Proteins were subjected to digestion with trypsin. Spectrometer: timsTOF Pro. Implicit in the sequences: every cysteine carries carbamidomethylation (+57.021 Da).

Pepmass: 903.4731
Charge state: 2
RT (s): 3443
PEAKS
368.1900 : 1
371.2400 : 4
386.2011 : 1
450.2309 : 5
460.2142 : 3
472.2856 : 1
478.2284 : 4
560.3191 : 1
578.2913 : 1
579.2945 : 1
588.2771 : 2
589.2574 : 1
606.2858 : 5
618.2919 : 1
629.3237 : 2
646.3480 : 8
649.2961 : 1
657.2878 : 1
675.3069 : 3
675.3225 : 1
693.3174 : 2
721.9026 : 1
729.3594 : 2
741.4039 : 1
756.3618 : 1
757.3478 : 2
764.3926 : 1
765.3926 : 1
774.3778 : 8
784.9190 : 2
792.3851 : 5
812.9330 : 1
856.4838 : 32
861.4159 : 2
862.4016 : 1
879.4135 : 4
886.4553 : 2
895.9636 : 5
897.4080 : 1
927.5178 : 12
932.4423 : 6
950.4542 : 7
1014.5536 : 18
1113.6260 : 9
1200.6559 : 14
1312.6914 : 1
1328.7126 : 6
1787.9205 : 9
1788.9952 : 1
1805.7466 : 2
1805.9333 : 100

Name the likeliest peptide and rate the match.
YGSGLQSVSAPLSSTPVR [99%]

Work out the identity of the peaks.
1805.9333 [precursor]; 856.4838 [y8]; 1014.5536 [y10]; 1200.6559 [y12]; 927.5178 [y9]; 1113.6260 [y11]; 774.3778 [b8-H2O]; 646.3480 [y6]; 950.4542 [b10]; 1328.7126 [y13]; 932.4423 [b10-H2O]; 792.3851 [b8]; 450.2309 [a5]; 606.2858 [b6]; 478.2284 [b5]; 371.2400 [y3]; 879.4135 [b9]; 460.2142 [b5-H2O]; 675.3069 [b7-H2O]; 588.2771 [b6-H2O]; 693.3174 [b7]; 629.3237 [y6-NH3]; 784.9190 [y16-NH3^2]; 812.9330 [y17-H2O^2]; 578.2913 [a6]; 472.2856 [y4]; 589.2574 [b6-NH3]; 741.4039 [y15-NH3^2]; 386.2011 [int SGLQ]; 764.3926 [a8]

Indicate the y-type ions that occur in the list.
y3, y4, y6, y8, y9, y10, y11, y12 and y13.

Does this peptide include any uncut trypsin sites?
No.